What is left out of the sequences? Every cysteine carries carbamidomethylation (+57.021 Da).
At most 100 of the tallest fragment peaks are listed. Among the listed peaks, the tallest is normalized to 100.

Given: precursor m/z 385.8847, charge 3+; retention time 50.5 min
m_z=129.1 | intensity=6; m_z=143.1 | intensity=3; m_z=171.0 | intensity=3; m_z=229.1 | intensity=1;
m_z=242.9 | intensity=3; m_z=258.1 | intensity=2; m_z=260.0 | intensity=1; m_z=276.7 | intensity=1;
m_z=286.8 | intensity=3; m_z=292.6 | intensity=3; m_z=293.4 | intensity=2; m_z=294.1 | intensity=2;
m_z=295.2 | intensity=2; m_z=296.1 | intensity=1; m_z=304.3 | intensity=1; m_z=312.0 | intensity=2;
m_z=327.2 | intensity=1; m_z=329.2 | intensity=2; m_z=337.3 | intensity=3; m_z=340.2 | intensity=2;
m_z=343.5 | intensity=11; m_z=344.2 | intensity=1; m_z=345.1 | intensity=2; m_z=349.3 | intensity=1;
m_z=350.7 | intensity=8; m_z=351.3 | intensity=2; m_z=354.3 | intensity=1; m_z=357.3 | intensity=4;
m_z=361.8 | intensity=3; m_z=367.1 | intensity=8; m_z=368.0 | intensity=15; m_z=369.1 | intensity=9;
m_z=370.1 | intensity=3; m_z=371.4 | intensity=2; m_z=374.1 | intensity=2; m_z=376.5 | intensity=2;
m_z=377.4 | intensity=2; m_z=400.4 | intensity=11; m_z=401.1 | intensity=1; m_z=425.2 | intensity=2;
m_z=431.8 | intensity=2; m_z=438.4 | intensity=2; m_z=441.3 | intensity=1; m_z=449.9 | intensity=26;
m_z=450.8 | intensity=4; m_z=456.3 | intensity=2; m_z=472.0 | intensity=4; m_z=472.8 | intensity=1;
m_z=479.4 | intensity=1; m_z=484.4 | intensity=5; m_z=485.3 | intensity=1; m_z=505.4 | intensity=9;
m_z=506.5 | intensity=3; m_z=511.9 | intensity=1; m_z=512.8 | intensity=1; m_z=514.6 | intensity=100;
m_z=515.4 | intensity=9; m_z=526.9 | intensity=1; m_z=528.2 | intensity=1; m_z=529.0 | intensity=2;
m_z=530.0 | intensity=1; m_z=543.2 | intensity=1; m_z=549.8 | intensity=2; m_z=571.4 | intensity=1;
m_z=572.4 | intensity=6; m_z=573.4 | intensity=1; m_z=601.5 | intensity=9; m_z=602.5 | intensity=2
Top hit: GAEVVKFMFK - 99%
Chemical formula: C55H86N12O13S; Theoretical neutral mass: 1154.6158 Da; Precursor error: +14.2 ppm; Cleavages seen: 7 of 9; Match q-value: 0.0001; Stretches of unproven order: F7-M8, F9-K10
Fragment annotation:
294.1 → y2
572.4 → y4
400.4 → y6(2+)
449.9 → y7(2+)
514.6 → y8(2+)
343.5 → y8(3+)
367.1 → y9(3+)
129.1 → b2
258.1 → b3
456.3 → b5
505.4 → b9(2+) or y8-H2O(2+)
573.4 → y4+i

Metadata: Proteolytic enzyme: trypsin. Instrument and fragmentation method: Orbitrap Fusion, CID. Low-resolution MS/MS; allow 0.5 m/z on fragment masses.